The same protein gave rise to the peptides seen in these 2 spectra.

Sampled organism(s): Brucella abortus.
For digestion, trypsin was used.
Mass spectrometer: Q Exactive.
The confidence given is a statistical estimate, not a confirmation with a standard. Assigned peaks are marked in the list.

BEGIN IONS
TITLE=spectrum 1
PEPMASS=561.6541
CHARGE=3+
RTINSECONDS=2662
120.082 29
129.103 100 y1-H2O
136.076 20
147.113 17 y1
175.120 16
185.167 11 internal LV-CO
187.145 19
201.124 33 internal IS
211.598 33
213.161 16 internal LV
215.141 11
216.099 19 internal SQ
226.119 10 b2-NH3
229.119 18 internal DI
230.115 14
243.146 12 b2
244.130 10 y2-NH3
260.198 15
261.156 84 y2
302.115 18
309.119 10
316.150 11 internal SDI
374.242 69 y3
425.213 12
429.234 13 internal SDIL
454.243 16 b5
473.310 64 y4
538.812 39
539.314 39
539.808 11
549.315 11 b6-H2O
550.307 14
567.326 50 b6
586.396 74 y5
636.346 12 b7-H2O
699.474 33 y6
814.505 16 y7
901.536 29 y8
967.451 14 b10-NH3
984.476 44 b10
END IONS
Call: KNGPGISQSDILVINK (confident, 99%)

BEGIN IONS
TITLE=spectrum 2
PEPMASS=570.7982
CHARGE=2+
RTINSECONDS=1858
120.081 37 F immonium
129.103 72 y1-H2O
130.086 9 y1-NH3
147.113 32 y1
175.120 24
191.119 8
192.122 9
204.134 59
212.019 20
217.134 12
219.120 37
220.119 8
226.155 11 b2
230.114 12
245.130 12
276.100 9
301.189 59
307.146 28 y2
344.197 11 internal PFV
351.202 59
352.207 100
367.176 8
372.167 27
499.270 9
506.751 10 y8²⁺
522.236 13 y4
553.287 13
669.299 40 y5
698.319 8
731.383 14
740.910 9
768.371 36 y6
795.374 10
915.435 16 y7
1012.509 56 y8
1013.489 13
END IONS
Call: KPFVFTNC(cam)K (confident, 99%)

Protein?
Urease accessory protein UreG 2 (ureG2, Q57CE5).

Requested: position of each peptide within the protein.
KNGPGISQSDILVINK (137-152), KPFVFTNCK (177-185).

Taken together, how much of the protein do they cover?
Sequence coverage: 25/212 residues, 12%.